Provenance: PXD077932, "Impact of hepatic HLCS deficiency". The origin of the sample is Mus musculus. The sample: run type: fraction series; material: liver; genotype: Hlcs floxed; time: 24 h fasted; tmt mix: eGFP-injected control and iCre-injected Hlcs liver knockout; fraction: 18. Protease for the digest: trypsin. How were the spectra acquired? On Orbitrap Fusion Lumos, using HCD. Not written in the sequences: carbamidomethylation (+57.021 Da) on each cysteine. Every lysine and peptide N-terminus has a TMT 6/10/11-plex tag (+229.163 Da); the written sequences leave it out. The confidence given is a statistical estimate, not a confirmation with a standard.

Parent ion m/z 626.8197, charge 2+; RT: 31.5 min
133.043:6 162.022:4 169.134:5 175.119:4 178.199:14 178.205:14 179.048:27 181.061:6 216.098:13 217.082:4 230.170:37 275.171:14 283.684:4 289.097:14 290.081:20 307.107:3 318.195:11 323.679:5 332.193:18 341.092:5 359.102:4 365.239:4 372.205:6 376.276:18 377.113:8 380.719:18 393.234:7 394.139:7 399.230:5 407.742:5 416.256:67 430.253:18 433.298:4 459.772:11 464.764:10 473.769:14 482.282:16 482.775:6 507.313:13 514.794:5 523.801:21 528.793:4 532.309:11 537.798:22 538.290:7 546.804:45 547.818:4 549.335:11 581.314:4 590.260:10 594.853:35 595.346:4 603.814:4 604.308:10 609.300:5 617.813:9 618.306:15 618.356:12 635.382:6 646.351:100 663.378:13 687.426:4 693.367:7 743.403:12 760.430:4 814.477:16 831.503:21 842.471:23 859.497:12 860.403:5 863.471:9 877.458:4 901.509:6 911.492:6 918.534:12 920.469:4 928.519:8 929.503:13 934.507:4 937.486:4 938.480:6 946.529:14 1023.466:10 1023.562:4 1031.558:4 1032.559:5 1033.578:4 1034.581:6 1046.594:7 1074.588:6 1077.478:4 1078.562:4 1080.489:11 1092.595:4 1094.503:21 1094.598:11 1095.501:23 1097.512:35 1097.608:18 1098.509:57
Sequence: YRNPVSQC - 99%
Modified residues: only the fixed ones
Calculated monoisotopic mass: 1251.6233 Da
Bonds covered: 7 of 7
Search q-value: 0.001
Protein match: TAR DNA-binding protein 43 (Tardbp, Q921F2)
Taxon: Mus musculus
Observed mass: 1251.625 Da
Order not shown by the fragments: none
Peaks accounted for: 179.048 = y1; 307.107 = y2; 394.139 = y3; 590.260 = y5; 860.403 = y7; 393.234 = b1; 549.335 = b2; 663.378 = b3; 760.430 = b4; 380.719 = b4²⁺; 859.497 = b5; 430.253 = b5²⁺; 946.529 = b6; 473.769 = b6²⁺; 1074.588 = b7; 537.798 = b7²⁺; 289.097 = y2-H2O; 290.081 = y2-NH3; 377.113 = y3-NH3; 532.309 = b2-NH3; 646.351 = b3-NH3; 743.403 = b4-NH3; 372.205 = b4-NH3²⁺; 842.471 = b5-NH3; 928.519 = b6-H2O; 929.503 = b6-NH3; 464.764 = b6-H2O²⁺; 528.793 = b7-H2O²⁺; 365.239 = a1; 635.382 = a3; 831.503 = a5; 918.534 = a6; 1046.594 = a7; 617.813 = p-H2O²⁺; 618.306 = p-NH3²⁺; 133.043 = immonium C(cam); 230.170 = intact tag